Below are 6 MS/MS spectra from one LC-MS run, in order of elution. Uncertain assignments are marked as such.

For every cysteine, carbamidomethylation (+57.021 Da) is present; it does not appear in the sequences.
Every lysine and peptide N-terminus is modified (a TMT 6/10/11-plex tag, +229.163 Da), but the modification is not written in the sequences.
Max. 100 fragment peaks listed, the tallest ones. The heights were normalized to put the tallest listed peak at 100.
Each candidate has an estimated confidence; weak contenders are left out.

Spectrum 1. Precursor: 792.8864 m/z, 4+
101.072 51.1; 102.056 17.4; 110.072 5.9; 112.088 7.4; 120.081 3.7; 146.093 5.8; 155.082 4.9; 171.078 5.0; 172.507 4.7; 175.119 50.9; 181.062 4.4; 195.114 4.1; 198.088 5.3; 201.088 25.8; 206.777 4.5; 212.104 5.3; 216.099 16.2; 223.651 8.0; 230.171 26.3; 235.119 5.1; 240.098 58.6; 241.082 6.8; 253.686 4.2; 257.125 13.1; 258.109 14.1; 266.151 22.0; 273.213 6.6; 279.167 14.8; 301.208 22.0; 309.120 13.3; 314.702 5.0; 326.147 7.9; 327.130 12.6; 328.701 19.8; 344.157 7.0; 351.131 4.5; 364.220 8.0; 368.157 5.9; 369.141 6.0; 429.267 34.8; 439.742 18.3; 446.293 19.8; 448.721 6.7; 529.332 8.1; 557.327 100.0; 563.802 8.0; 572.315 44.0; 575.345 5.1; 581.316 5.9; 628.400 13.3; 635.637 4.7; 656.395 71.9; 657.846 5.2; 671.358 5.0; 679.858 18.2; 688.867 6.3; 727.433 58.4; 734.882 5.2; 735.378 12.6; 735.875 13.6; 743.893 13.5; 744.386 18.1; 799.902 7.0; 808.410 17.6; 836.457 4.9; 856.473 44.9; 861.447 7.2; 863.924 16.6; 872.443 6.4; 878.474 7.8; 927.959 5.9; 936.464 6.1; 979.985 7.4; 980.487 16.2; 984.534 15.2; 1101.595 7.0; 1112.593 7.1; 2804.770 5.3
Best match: AQQVAEQQSQQEQGGTPPAPHS(ph)PFRR (confidence 99%)
Ion assignments: y1 +R 175.119, y4 +PFR 575.345, b1 +A 301.208, b2 +Q 429.267, b3 +Q 557.327, b4 +V 656.395, b5 +A 727.433, b6 +E 856.473, b7 +Q 984.534, b8 +Q 1112.593, y7-H3PO4 878.474, y7-H3PO4²⁺ 439.742, y10-H3PO4²⁺ 572.315, y13-H3PO4²⁺ 679.858, y14-H3PO4²⁺ 743.893, y15-H3PO4²⁺ 808.410, y16-H3PO4²⁺ 872.443, y17-H3PO4²⁺ 936.464, y18-H3PO4²⁺ 979.985, a1 273.213, a3 529.332, a4 628.400, internal PP 195.114, internal QS-H2O 198.088, internal AE 201.088, internal QS 216.099, internal PH 235.119, internal EQ-H2O 240.098, internal QQ 257.125, internal EQ 258.109, internal PPA 266.151, internal QQS-H2O 326.147, internal QQS 344.157, immonium Q 101.072, immonium E 102.056, immonium H 110.072, immonium R-NH3 112.088, immonium F 120.081, intact tag 230.171, y18-H3PO4²⁺ isotope 980.487

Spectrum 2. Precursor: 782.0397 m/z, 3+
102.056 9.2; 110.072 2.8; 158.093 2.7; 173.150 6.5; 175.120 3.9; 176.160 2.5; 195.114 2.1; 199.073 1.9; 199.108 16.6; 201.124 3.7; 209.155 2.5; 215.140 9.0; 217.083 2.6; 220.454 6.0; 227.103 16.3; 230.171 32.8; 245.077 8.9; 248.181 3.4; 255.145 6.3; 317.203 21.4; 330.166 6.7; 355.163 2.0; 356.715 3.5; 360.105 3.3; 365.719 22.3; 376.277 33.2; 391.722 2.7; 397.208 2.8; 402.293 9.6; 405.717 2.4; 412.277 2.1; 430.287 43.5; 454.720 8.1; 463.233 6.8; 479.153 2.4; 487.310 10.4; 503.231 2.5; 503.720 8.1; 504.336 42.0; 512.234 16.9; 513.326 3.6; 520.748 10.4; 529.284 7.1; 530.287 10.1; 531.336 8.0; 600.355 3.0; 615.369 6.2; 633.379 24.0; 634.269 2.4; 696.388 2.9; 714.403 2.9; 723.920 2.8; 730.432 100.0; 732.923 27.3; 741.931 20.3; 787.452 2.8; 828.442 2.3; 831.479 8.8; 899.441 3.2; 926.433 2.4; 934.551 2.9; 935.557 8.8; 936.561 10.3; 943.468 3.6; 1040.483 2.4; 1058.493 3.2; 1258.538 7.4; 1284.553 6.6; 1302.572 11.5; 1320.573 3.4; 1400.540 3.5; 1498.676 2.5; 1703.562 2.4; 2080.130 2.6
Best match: SITS(ph)NNDDEDLTPEQK (confidence 98%)
Ion assignments: y1 +K 376.277, y2 +Q 504.336, y3 +E 633.379, y4 +P 730.432, y4²⁺ 365.719, y5 +T 831.479, b1 +S 317.203, b2 +I 430.287, b3 +T 531.336, b10 1400.540, y2-NH3 487.310, y3-H2O 615.369, y4-H2O²⁺ 356.715, b2-H2O 412.277, b3-H2O 513.326, b4-H3PO4 600.355, b5-H3PO4 714.403, b6-H3PO4 828.442, b7-H3PO4 943.468, b8-H3PO4 1058.493, b10-H3PO4 1302.572, a2 402.293, internal TP 199.108, internal IT 215.140, internal DE-CO 217.083, internal PE 227.103, internal DE 245.077, internal DLT 330.166, internal PEQ 355.163, internal DDE 360.105, immonium E 102.056, intact tag 230.171

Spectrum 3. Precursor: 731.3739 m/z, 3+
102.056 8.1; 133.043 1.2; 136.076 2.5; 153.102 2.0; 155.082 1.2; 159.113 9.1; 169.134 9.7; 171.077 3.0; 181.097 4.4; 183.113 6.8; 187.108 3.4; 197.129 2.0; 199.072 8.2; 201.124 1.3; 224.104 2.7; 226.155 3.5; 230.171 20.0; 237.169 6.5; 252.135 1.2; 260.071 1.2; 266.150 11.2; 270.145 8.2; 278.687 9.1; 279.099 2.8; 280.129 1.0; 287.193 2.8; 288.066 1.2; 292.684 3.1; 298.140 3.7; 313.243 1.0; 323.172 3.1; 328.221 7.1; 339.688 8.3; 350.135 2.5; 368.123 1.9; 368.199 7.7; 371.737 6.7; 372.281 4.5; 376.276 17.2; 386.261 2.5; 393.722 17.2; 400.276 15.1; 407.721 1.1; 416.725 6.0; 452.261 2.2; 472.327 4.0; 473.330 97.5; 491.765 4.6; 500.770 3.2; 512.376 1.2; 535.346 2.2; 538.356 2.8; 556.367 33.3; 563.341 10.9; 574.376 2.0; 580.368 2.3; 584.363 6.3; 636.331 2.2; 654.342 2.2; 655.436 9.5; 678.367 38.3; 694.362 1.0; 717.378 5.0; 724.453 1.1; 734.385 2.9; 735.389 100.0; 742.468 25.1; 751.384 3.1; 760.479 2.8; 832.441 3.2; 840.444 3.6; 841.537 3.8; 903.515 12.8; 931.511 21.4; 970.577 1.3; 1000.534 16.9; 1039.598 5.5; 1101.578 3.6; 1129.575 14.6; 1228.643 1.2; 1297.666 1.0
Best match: SMY(ph)DGPVYEVPATPK (confidence 80%); SMYDGPVY(ph)EVPATPK (confidence 10%)
Too few site-determining ions to place the modification firmly.
Ion assignments (first sequence): y1 +K 376.276, y2 +P 473.330, y2²⁺ 237.169, y3 +T 574.376, y5 +PA 742.468, y5²⁺ 371.737, y6 +V 841.537, y7 +E 970.577, y3-H2O 556.367, y3-H2O²⁺ 278.687, y5-H2O 724.453, internal PAT-H2O 252.135, internal PAT 270.145, immonium E 102.056, immonium Y 136.076, intact tag 230.171

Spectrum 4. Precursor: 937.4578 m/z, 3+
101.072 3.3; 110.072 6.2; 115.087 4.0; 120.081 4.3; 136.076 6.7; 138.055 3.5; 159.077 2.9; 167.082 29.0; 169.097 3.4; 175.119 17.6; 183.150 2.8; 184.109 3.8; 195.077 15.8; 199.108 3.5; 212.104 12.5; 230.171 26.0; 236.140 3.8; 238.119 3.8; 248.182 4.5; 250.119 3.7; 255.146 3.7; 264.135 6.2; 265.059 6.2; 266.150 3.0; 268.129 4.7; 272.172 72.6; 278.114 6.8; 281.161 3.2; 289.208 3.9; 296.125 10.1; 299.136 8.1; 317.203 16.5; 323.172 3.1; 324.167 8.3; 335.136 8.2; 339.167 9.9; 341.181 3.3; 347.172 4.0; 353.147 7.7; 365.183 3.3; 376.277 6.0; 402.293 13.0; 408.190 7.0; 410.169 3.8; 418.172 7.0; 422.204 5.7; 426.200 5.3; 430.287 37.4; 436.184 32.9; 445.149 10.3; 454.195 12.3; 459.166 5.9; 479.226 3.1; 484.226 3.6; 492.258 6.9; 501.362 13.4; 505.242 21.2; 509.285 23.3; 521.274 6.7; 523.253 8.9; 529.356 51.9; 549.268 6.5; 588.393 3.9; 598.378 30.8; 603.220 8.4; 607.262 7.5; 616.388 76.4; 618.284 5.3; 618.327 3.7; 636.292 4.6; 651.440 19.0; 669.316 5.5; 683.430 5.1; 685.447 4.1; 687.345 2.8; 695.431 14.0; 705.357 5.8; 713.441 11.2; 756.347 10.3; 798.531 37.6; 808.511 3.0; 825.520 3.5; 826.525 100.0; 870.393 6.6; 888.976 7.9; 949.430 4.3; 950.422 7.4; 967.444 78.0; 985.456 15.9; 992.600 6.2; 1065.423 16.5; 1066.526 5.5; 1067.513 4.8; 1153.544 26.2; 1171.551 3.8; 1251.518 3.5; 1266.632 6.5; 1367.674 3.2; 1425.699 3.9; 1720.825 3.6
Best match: SLVSPIPS(ph)PTGTISVPNSCPAS(ph)PR (confidence 95%)
Ion assignments: y1 +R 175.119, y2 +P 272.172, y5 +PAS(ph) 607.262, y9 1065.423, y11 +SV 1251.518, b1 +S 317.203, b2 +L 430.287, b3 +V 529.356, b4 +S 616.388, b5 +P 713.441, b6 +I 826.525, y2-NH3 255.146, y5-H3PO4 509.285, y6-H3PO4 669.316, y7-H3PO4 756.347, y8-H3PO4 870.393, y9-H3PO4 967.444, y9-H3PO4²⁺ 484.226, y11-H3PO4 1153.544, y12-H3PO4 1266.632, y13-H3PO4 1367.674, b4-H2O 598.378, b5-H2O 695.431, b6-H2O 808.511, b8-H3PO4 992.600, a1 289.208, a2 402.293, a3 501.362, a4 588.393, a5 685.447, a6 798.531, internal TG 159.077, internal PA 169.097, internal PN-CO 184.109, internal PT 199.108, internal PN 212.104, internal PS(ph) 265.059, internal PNS 299.136, internal PNSC 459.166, intact tag 230.171

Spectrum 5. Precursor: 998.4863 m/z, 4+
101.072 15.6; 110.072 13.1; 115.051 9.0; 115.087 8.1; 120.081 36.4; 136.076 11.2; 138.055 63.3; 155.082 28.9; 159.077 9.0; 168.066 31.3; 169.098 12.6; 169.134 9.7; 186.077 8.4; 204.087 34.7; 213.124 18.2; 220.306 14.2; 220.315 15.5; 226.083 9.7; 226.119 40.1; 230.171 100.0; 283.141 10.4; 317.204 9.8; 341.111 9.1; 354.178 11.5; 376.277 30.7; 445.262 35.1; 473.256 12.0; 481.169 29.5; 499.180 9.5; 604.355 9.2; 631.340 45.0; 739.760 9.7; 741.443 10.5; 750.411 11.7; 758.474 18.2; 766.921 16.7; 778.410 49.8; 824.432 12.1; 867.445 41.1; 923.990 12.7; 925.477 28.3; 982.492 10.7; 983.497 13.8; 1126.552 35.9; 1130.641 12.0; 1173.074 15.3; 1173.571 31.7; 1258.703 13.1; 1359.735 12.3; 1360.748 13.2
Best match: SGAWFFGSGPQQPS(ph)QDGTLSDTATGAGSEVPREK (confidence 60%); SGAWFFGSGPQQPSQDGT(ph)LSDTATGAGSEVPREK (confidence 25%); something unlisted (confidence 15%)
Too few site-determining ions to place the modification firmly.
Ion assignments (first sequence): y1 +K 376.277, y4 +PRE 758.474, y8 1130.641, y10 +GA 1258.703, y11 +T 1359.735, y15²⁺ 867.445, y16²⁺ +L 923.990, b1 +S 317.204, b3 +GA 445.262, b4 +W 631.340, b5 +F 778.410, b6 +F 925.477, b7 +G 982.492, b9 +SG 1126.552, y4-NH3 741.443, a5 750.411, internal GPQ 283.141, internal PQQ 354.178, immonium Q 101.072, immonium F 120.081, intact tag 230.171, y11 isotope 1360.748

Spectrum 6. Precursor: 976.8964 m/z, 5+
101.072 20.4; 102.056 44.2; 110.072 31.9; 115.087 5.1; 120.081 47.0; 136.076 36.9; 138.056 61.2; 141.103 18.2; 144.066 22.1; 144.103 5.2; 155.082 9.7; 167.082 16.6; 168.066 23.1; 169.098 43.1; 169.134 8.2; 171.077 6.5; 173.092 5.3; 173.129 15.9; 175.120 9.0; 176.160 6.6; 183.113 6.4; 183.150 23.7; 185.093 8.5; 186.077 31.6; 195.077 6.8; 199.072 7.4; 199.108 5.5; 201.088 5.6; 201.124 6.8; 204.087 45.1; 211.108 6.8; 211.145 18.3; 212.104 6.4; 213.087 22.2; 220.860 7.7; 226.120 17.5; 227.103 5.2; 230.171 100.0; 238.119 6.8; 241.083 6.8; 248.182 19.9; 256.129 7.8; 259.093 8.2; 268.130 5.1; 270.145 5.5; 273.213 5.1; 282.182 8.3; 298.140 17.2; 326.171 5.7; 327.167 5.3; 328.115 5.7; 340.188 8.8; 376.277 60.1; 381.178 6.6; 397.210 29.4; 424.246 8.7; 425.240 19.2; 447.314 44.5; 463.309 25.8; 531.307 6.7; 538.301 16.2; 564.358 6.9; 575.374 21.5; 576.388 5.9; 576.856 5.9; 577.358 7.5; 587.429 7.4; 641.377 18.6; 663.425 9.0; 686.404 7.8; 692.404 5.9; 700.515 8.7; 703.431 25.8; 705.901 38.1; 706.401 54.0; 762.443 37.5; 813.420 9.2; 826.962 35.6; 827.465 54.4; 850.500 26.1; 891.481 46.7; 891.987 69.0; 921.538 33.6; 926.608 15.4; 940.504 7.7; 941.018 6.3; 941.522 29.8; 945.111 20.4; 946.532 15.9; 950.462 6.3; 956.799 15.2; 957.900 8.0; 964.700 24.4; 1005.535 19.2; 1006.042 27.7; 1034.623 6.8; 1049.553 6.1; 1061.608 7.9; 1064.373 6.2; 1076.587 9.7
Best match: KLPEPEEEIEEVEVSEEEGEDPALDSLS(ph)QAIAFQQAK (confidence 40%); KLPEPEEEIEEVEVS(ph)EEEGEDPALDSLSQAIAFQQAK (confidence 35%); KLPEPEEEIEEVEVSEEEGEDPALDS(ph)LSQAIAFQQAK (confidence 25%)
Too few site-determining ions to place the modification firmly.
Ion assignments (first sequence): y1 +K 376.277, y2 +A 447.314, y3 +Q 575.374, y4 +Q 703.431, y5 +F 850.500, y6 +A 921.538, y7 +I 1034.623, b1 +K 587.429, b2 +L 700.515, b4 +PE 926.608, b6²⁺ +PE 576.856, b7²⁺ +E 641.377, b8²⁺ +E 705.901, b9²⁺ +I 762.443, b10²⁺ +E 826.962, b11²⁺ +E 891.481, b12²⁺ +V 941.018, b13²⁺ +E 1005.535, y4-NH3 686.404, internal PAL 282.182, internal LPE 340.188, internal DPAL 397.210, immonium Q 101.072, immonium E 102.056, immonium F 120.081, intact tag 230.171, b6²⁺ isotope 577.358, b8²⁺ isotope 706.401, b10²⁺ isotope 827.465, b11²⁺ isotope 891.987, b13²⁺ isotope 1006.042

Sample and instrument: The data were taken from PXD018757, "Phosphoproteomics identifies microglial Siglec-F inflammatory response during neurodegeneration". Taxonomy: Mus musculus. Sample details: method: TMT labelled, phosphopeptide enrichment, LC-MS/MS. enzyme=trypsin. Fragmentation: HCD.